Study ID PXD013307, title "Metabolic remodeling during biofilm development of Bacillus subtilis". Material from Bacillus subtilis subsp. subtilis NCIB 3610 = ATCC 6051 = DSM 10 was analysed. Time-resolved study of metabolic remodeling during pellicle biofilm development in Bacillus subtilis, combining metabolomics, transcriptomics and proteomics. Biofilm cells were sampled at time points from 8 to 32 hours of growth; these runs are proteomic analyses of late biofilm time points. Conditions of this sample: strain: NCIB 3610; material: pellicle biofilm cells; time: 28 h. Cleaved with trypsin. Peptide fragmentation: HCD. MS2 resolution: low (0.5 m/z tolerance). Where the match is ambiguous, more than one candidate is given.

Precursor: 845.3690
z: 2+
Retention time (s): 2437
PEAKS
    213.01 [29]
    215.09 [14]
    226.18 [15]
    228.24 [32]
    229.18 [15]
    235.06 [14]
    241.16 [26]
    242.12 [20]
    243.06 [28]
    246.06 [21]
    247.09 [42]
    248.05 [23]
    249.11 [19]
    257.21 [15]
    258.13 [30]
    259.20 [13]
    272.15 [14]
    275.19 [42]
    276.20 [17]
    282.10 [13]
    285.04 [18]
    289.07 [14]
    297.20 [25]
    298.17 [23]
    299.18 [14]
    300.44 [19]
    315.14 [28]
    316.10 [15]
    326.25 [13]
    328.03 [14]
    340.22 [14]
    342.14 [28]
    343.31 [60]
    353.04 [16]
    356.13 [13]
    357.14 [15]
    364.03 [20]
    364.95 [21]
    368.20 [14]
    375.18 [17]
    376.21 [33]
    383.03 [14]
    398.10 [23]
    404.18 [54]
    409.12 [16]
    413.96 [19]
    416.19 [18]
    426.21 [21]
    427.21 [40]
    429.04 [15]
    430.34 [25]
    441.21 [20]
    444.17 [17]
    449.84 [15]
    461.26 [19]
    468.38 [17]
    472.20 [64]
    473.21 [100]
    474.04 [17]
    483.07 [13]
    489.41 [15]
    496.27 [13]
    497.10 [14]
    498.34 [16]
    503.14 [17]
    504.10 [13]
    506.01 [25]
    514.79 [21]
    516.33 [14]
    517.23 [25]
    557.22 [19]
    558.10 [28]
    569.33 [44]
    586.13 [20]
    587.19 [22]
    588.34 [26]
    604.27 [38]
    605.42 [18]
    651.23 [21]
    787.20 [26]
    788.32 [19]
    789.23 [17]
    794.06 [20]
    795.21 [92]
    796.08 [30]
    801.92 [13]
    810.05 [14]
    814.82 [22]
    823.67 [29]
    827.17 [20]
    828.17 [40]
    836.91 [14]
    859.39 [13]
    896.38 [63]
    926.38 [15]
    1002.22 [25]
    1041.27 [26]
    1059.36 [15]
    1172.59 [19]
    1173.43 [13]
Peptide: (pyro)-QYELNYTPESYGDK
Confidence: 99%
Modified residues: cyclisation to pyroglutamate on the N-terminus
Calculated monoisotopic mass: 1688.7206 Da
Intensity explained: 21%
Bond coverage: 7 of 13
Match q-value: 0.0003
Protein's organism: Bacillus subtilis
Neutral mass: 1688.723 Da
Residues the ladder does not order: Q1-Y2, P8-E9, S10-K14
Ions assigned:
- 795.21: y_7
- 896.38: y_8
- 404.18: b_3
- 569.33: y_5
- 275.19: b_2
- 247.09: a_2
- 376.21: a_3
- 796.08: y_7 M+1
- 258.13: b_2-NH3
- 517.23: b_4
- 1059.36: y_9
- 257.21: b_2-H2O